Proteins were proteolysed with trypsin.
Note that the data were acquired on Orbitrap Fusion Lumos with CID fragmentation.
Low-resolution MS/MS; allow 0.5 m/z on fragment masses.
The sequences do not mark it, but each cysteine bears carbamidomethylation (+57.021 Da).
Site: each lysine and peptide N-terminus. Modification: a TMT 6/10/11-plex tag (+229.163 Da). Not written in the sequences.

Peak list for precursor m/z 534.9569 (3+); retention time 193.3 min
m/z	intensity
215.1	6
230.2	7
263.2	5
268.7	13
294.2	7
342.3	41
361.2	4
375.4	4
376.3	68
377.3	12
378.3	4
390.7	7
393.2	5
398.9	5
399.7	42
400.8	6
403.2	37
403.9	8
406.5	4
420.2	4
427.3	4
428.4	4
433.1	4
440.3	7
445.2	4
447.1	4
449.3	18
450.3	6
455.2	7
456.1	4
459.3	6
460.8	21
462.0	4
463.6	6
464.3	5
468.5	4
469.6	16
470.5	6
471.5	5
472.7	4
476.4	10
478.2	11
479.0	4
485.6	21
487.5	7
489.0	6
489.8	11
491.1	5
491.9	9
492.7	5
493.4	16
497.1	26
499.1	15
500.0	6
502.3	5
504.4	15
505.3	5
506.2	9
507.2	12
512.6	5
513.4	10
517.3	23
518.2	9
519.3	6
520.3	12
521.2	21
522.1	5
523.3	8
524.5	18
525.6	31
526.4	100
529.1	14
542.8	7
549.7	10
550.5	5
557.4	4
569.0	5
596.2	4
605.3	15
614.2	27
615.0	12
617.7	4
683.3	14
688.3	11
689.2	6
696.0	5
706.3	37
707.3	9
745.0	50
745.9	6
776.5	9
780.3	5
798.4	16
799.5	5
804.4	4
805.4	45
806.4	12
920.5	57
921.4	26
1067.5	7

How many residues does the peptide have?
Residues: 9.

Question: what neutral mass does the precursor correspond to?
1601.849 Da, calculated as (m/z − 1.00728) × 3.

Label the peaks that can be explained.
{"268.7": "y2 2+", "342.3": "y3 2+", "376.3": "y1", "399.7": "y4 2+", "403.2": "b5 2+", "449.3": "y5 2+", "460.8": "b6 2+", "478.2": "a2", "506.2": "b2 or y6 2+", "529.1": "prec-H2O 3+", "549.7": "y7 2+", "614.2": "b8 2+ or y8 2+", "683.3": "y3", "706.3": "b4", "707.3": "b4 isotope", "798.4": "y4", "799.5": "y4 isotope", "805.4": "b5", "806.4": "b5 isotope", "920.5": "b6", "921.4": "b6 isotope", "1067.5": "b7"}

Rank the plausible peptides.
FESLVDFCK
Estimated probability: 0.99

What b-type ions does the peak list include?
b4, b5, b6 and b7.

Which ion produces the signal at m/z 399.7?
For m/z 399.7, the assignment is y4 2+: the last 4 residues (DFCK), charge 2+.

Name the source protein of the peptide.
Hydroxyacyl-coenzyme A dehydrogenase, mitochondrial (Hadh, Q9WVK7), residues 194 to 202 (other genes whose proteins hold it: 1).